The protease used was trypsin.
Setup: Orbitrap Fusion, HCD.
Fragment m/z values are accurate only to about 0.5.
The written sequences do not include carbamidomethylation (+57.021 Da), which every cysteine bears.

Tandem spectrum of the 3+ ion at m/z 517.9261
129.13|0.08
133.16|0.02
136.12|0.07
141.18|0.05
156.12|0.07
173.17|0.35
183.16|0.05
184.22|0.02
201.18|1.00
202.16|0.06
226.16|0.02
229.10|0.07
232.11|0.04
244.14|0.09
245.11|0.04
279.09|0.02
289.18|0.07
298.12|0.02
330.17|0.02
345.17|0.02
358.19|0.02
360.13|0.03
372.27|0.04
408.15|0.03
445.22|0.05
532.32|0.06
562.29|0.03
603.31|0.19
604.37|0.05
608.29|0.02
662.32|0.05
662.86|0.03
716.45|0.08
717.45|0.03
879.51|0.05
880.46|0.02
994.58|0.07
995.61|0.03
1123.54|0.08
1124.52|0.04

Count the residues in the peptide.
The peptide is 13 residues long.

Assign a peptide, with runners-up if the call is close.
DISLEDYIACKPK
Confidence: 99%

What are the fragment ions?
{"244.14": "y2+", "372.27": "y3+", "532.32": "y4+", "603.31": "y5+", "716.45": "y6+", "879.51": "y7+", "994.58": "y8+", "1123.54": "y9+", "562.29": "y9++", "662.32": "y11++", "229.10": "b2+", "129.13": "y1-H2O+", "226.16": "y2-H2O+", "298.12": "b3-H2O+", "201.18": "a2+", "136.12": "Imm-Y", "604.37": "y5+ isotope", "717.45": "y6+ isotope", "880.46": "y7+ isotope", "995.61": "y8+ isotope", "1124.52": "y9+ isotope"}